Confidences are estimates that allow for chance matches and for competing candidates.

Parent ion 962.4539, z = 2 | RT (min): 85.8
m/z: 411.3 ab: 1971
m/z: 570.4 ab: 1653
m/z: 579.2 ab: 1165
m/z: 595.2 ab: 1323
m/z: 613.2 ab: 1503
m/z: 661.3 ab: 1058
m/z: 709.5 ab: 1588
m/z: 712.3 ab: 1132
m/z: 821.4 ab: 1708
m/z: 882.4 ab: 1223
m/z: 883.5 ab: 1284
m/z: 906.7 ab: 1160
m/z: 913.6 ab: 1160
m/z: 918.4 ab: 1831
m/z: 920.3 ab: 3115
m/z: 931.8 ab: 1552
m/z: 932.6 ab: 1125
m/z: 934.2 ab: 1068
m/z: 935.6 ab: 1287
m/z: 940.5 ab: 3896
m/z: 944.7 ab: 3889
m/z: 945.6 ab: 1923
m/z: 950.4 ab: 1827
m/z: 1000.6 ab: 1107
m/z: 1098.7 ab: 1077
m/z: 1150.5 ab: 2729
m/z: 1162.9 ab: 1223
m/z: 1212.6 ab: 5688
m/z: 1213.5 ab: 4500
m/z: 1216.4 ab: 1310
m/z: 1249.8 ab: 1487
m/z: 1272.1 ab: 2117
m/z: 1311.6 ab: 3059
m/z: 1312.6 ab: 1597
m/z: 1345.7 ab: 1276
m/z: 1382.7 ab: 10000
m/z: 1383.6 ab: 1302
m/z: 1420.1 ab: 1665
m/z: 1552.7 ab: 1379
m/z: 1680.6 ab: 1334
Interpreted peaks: y12 = 1382.7 | y10 = 1212.6 | y10 iso1 = 1213.5 | y11 = 1311.6 | b4-H2O = 411.3 | y8 = 950.4 | y7 = 821.4 | y11 iso1 = 1312.6 | b6 = 613.2 | y14 = 1552.7 | b15 or y15 = 1680.6 | b6-H2O = 595.2 | b11 = 1216.4 | y12 iso1 = 1383.6 | b12 = 1345.7 | y5 = 579.2 | b7 = 712.3
Rank 1: NEQGIAVDFEIEGDYPK [confident]
Calculated mass: 1922.8898 Da
Intensity explained: 51%
Cleavages seen: 8 of 16
From protein: Formate acetyltransferase (plfB, Q189V5)
Protein positions: 537-553
Organism: Clostridioides difficile
Measured neutral mass: 1922.893 Da
Stretches of unproven order: N1-Q3, G4-I5, D8-F9, G13-K17

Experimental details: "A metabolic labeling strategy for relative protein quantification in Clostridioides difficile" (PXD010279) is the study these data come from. This sample is of Clostridioides difficile 630 origin. The study establishes 15N metabolic labeling for relative protein quantification in Clostridioides difficile 630Δerm. Cytosolic proteomes of cells grown in complex medium (BHI) and two minimal media (CDMM, CDCM), harvested in late exponential and early stationary phase in biological triplicates, were spiked with a 15N-labelled heavy standard and compared with label-free quantification (NSAF, LFQ). enzyme=trypsin. Instrument: LTQ Orbitrap Velos; fragmentation: CID. Fragment m/z values are accurate only to about 0.5.